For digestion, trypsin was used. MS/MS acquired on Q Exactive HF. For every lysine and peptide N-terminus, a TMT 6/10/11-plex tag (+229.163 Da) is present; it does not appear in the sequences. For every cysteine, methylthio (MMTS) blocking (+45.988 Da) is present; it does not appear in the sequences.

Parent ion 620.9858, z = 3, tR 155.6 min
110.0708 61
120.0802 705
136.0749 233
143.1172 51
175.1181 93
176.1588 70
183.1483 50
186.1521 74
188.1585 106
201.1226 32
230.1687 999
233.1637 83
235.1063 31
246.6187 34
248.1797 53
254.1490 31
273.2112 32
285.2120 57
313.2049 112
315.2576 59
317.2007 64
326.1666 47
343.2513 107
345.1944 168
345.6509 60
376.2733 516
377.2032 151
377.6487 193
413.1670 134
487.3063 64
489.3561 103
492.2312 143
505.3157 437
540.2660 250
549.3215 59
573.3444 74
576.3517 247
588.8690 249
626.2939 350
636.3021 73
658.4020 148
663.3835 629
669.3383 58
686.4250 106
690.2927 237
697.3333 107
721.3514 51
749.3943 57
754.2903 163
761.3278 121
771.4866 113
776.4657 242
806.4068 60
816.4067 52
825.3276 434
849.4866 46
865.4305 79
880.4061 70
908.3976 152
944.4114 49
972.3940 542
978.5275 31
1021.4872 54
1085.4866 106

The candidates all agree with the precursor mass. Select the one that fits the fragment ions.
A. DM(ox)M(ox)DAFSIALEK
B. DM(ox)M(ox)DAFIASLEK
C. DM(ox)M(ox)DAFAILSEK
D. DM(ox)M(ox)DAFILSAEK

D

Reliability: very strong, 99%
Annotated peaks:
- y1, 376.2733
- y2, 505.3157
- y3, 576.3517
- y4, 663.3835
- y5, 776.4657
- b1, 345.1944
- b2, 492.2312
- b4, 754.2903
- b5, 825.3276
- b6, 972.3940
- b7, 1085.4866
- y2-18, 487.3063
- b4-64, 690.2927
- b5-64, 761.3278
- b6-64, 908.3976
- a1, 317.2007
- internal-LS, 201.1226
- immonium F, 120.0802
- cleaved tag, 230.1687